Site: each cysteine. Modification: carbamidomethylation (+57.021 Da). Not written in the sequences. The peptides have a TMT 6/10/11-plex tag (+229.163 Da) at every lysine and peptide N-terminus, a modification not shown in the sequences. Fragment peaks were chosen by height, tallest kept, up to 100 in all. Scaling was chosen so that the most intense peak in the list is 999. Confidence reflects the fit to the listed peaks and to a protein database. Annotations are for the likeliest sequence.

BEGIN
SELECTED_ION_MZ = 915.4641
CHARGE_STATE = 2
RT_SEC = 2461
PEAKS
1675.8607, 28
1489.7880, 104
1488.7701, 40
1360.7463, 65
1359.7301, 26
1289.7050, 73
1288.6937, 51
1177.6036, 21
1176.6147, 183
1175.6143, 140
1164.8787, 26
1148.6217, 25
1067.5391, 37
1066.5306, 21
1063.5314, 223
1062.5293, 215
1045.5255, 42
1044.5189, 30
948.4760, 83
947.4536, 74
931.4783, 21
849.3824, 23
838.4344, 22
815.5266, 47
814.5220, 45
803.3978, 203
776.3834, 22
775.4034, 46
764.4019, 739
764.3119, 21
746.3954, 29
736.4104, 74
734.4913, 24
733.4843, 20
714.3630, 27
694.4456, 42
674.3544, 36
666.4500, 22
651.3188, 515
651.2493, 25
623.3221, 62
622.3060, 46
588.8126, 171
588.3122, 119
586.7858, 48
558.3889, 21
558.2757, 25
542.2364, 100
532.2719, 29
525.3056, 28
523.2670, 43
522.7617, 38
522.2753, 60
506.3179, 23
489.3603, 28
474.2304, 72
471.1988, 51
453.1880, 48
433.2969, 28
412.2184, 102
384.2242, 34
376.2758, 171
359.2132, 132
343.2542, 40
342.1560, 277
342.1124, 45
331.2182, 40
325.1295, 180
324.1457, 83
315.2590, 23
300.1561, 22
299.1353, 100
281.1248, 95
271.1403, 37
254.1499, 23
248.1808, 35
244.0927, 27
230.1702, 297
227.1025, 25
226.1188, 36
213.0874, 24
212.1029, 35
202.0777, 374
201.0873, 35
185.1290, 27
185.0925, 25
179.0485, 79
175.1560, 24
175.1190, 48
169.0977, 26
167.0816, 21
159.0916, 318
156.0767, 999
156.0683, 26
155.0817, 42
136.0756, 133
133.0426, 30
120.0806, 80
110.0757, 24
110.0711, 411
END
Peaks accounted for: [(156.0767, "y1"), (342.1560, "y2"), (471.1988, "y3"), (542.2364, "y4"), (1066.5306, "y9"), (359.2132, "b1"), (522.2753, "b2"), (651.3188, "b3"), (764.4019, "b4"), (1062.5293, "b7"), (1175.6143, "b8"), (1288.6937, "b9"), (1359.7301, "b10"), (1488.7701, "b11"), (324.1457, "y2-H2O"), (453.1880, "y3-H2O"), (746.3954, "b4-H2O"), (1044.5189, "b7-H2O"), (331.2182, "a1"), (623.3221, "a3"), (736.4104, "a4"), (167.0816, "internal PS-H2O"), (185.0925, "internal PS"), (185.1290, "internal IA"), (201.0873, "internal AE"), (281.1248, "internal PSN-H2O"), (299.1353, "internal PSN"), (412.2184, "internal IPSN"), (525.3056, "internal PSNLI"), (110.0711, "Imm-H"), (136.0756, "Imm-Y"), (159.0916, "Imm-W"), (230.1702, "cleaved tag"), (1063.5314, "b7 isotope"), (1176.6147, "b8 isotope"), (1289.7050, "b9 isotope")]
Proposed peptide: EYEIPSNLIAEWH - 99%
Modified residues: only the fixed ones | Formula: C82[13C]4H125N18[15N]O25 | Error: -3.4 ppm | Bond coverage: 10 of 12 | From protein: 2-succinyl-5-enolpyruvyl-6-hydroxy-3-cyclohexene-1-carboxylate synthase (menD, A0A411DP98) | Residues: 196-208 | Neutral mass: 1828.914 Da | Cleavage: one end was not made by the enzyme

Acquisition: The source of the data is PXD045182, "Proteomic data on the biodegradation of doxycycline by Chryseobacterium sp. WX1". Derived from Chryseobacterium sp. P567. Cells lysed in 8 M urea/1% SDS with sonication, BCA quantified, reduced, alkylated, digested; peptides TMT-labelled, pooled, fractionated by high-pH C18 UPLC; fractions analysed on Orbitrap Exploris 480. The sample: strain: WX1; material: cells; time: 24 h; medium: doxycycline degradation medium. The peptides come from proteins digested with trypsin. The peptide ions were fragmented by HCD; the mass spectrometer was Orbitrap Exploris 480.